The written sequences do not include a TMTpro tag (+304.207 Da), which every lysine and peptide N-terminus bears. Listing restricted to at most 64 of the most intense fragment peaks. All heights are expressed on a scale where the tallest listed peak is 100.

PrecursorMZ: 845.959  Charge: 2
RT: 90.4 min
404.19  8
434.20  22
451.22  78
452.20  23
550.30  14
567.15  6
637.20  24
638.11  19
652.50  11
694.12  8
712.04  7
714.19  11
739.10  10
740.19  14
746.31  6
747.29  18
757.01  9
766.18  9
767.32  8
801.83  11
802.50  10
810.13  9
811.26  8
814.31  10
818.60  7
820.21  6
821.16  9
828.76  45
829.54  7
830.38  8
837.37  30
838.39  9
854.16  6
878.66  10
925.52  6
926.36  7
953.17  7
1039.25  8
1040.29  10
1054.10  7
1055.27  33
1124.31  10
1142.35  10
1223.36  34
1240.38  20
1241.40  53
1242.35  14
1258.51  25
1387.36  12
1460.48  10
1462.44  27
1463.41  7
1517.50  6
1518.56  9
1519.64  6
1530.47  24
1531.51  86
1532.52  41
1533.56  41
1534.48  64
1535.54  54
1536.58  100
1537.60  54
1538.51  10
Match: EW(+31.99)SVSESVK, probability 0.40
Neutral mass: 1689.903 Da
Labelled peaks: 434.20 is b1, 451.22 is y1, 452.20 is y1 iso1, 550.30 is y2, 637.20 is y3, 820.21 is b4-H2O, 925.52 is b5, 1240.38 is b8

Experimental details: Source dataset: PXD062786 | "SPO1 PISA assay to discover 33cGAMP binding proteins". Source organism: Bacillus phage SPO1. The study asks which proteins in Bacillus phage SPO1-infected cell lysate bind the bacterial immune signal 3′3′-cGAMP, as part of discovering the anti-CBASS protein Acb4. Lysates were incubated with buffer, 3′3′-cGAMP or 3′3′-cGG, heated across a temperature gradient, and the soluble proteins were compared by TMT-multiplexed proteome integral solubility alteration (PISA) proteomics. The protease here was trypsin. Precursors were fragmented using CID; instrument: Orbitrap Eclipse. Fragment tolerance: 0.5 m/z.